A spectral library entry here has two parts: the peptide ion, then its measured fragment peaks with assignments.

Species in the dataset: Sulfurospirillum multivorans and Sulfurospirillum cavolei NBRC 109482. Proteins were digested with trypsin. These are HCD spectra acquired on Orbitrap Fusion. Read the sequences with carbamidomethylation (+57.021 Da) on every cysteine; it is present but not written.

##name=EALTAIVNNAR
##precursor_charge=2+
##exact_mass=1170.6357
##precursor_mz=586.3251
129.102 111
136.076 78
143.118 25
145.097 35
147.113 56
155.082 75
157.134 44 = internal-AL-CO
173.092 278 = a(2)
175.119 81 = y(1)
183.077 145 = b(2)-H2O
185.129 35 = internal-AL
185.165 56 = internal-IV-CO
187.144 81 = internal-LT-CO
197.129 72 = internal-LT-H2O
201.087 603 = b(2)
213.160 81 = internal-IV
215.139 118 = internal-LT
246.156 39 = y(2)
268.166 162
277.118 54
284.124 35
286.176 98 = a(3)
296.161 104 = b(3)-H2O
302.135 32
310.176 111
314.171 128 = b(3)
339.203 31
343.173 23 = y(3)-NH3
343.701 25 = y(6)²⁺
355.161 89
357.213 25 = internal-ALTA
360.199 55 = y(3)
369.214 24
373.172 52
379.198 312
397.208 221 = b(4)-H2O
415.219 58 = b(4)
422.240 58
423.224 28
450.235 213
457.216 46 = y(4)-NH3
458.261 27 = a(5)
468.246 166 = b(5)-H2O
474.243 368 = y(4)
477.281 40 = y(9)-H2O²⁺
486.257 79 = b(5)
556.284 38 = y(5)-NH3
568.278 119
568.315 25
573.311 975 = y(5)
581.330 30 = b(6)-H2O
669.369 27 = y(6)-NH3
686.396 959 = y(6)
740.406 26 = y(7)-NH3
757.433 961 = y(7)
762.358 74
814.455 25
840.470 27 = y(8)-H2O
841.453 25 = y(8)-NH3
858.481 999 = y(8)
861.426 73
868.465 35
960.496 62
971.565 173 = y(9)
Chance of being right: 0.99